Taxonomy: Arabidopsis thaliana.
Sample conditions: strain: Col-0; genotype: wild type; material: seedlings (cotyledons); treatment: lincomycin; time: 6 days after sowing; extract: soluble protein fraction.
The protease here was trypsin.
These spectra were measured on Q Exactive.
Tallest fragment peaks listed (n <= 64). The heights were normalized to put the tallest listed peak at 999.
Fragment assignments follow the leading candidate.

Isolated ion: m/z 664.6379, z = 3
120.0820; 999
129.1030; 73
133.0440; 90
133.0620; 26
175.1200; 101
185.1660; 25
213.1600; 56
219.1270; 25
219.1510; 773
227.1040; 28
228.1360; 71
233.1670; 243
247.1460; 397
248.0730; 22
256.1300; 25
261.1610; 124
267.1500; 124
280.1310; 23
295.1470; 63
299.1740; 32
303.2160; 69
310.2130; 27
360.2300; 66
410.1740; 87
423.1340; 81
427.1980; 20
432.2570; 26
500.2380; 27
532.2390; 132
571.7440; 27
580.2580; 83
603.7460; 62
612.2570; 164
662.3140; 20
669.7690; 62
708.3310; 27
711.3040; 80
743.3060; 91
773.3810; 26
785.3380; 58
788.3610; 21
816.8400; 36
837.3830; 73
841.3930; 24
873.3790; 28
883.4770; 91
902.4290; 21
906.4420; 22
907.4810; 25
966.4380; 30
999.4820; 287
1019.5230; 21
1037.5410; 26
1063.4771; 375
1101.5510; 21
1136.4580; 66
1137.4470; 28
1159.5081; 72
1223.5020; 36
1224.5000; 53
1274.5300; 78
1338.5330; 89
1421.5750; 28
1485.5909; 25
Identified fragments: imm(F) (120.0820), imm(C(cam)) (133.0440), y1 (175.1200), internal-VL-CO (185.1660), internal-VL (213.1600), a2 (219.1510), internal-PE (227.1040), internal-LF-CO (233.1670), b2 (247.1460), internal-LF (261.1610), internal-FF-CO (267.1500), internal-FF (295.1470), y2 (303.2160), b3 (360.2300), internal-FFD (410.1740), internal-FDC(cam) (423.1340), y3 (432.2570), y8^2 (532.2390), y9-CH4SO^2 (580.2580), y9-NH3^2 (603.7460), y9^2 (612.2570), y10^2 (669.7690), y5 (708.3310), y11-CH4SO^2 (711.3040), y11^2 (743.3060), y6-CH4SO (773.3810), y12^2 (816.8400), y6 (837.3830), y13^2 (873.3790), y7-CH4SO (902.4290), y7 (966.4380), y8-CH4SO (999.4820), y8 (1063.4771), y9-CH4SO (1159.5081), y9 (1223.5020), y9 iso1 (1224.5000), y10-CH4SO (1274.5300), y10 (1338.5330), y11 (1485.5909)
Call: FVLFFDC(cam)PEEEM(ox)EKR (99%)
Precursor error: +5.7 ppm | Explained intensity: 86% | Bonds covered: 12 of 14 | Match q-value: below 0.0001 | Residues the ladder does not order: F1-V2, E11-M12